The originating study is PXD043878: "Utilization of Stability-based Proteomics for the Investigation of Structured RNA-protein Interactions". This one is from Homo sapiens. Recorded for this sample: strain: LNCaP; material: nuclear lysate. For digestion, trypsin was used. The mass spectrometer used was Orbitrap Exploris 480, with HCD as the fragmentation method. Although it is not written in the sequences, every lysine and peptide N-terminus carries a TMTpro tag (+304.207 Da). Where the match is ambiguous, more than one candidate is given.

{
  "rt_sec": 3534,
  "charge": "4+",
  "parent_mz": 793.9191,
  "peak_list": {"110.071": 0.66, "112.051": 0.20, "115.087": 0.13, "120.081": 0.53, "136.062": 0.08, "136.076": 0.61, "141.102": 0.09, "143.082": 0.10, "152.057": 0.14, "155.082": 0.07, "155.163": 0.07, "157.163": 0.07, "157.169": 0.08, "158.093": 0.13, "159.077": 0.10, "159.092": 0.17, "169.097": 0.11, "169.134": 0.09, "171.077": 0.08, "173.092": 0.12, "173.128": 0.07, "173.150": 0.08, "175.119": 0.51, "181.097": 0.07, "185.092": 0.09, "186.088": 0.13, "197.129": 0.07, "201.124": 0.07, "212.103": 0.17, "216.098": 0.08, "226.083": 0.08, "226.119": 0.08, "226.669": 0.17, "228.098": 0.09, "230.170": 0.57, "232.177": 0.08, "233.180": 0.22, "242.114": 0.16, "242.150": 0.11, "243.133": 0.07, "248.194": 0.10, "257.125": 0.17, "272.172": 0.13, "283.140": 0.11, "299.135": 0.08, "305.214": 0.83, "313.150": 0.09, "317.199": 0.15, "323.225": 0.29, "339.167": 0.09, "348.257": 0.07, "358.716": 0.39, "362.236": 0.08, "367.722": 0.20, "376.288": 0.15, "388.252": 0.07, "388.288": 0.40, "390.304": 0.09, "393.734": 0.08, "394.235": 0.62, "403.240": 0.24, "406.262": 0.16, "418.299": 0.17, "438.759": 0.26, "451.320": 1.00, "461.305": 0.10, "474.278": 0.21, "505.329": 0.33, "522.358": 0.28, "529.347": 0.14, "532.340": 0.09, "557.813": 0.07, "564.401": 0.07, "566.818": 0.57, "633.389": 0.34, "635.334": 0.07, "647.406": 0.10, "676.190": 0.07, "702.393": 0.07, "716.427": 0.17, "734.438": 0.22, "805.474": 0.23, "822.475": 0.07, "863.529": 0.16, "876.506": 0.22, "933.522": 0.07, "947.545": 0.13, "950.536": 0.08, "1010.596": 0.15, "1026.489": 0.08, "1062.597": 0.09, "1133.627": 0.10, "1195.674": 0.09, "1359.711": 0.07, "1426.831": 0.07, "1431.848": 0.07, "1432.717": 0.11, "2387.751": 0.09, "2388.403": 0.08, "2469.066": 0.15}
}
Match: TVQTAAANAASTAASSAAQNAFKGNQI
Chance of being right: 90%
Modifications: only the fixed ones
Elemental formula: C122[13C]14H224N36[15N]4O46
Calculated mass: 3171.6769 Da
Precursor error: -9.3 ppm
Cleavages seen: 10 of 26
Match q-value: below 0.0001
Residues whose order the peaks leave open: N8-Q19, N20-A21, K23-I27
Peaks accounted for:
  120.081 Imm-F
  242.150 y2-H2O
  243.133 y2-NH3
  305.214 tag ion
  406.262 b1
  505.329 b2
  633.389 b3
  716.427 b4-H2O
  734.438 b4
  805.474 b5
  863.529 y5
  876.506 b6
  947.545 b7
  1010.596 y6
  1195.674 y8